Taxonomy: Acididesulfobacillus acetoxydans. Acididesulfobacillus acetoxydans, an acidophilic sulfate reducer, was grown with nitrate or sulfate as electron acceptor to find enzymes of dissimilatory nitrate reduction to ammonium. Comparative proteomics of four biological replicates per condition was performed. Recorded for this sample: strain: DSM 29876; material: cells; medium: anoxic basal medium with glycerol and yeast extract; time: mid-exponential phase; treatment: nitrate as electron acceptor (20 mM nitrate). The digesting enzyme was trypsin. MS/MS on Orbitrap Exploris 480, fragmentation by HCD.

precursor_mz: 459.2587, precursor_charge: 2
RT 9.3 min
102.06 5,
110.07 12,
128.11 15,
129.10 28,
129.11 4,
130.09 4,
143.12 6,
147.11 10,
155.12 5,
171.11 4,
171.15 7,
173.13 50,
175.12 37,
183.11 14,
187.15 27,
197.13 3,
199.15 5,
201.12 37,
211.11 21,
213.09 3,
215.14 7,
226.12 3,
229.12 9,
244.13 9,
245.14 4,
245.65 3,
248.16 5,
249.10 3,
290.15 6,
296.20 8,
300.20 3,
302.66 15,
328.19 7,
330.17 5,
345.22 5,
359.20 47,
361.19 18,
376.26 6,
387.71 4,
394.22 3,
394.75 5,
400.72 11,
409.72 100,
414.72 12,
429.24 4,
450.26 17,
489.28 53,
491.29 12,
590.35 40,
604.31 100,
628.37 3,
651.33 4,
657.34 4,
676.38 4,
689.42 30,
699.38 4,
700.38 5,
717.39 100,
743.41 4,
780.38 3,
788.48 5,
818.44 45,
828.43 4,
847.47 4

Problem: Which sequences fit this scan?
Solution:
1) VTLDKADR: 0.99

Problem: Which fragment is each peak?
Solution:
ion	m/z
imm. R	129.11
a2	173.13
y1	175.12
b2-18	183.11
internal TL-28	187.15
internal TL-18	197.13
b2	201.12
internal TL	215.14
internal LD	229.12
internal DK	244.13
y4^2	245.14
y2	290.15
b3-18	296.20
y5^2	302.66
internal TLD	330.17
y6^2	359.20
y3	361.19
y7-18^2	400.72
y7^2	409.72
b4	429.24
parent-18^2	450.26
y4	489.28
y5	604.31
b6	628.37
y6-18	699.38
y6	717.39
y7	818.44

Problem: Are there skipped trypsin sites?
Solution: 1 missed: after K5.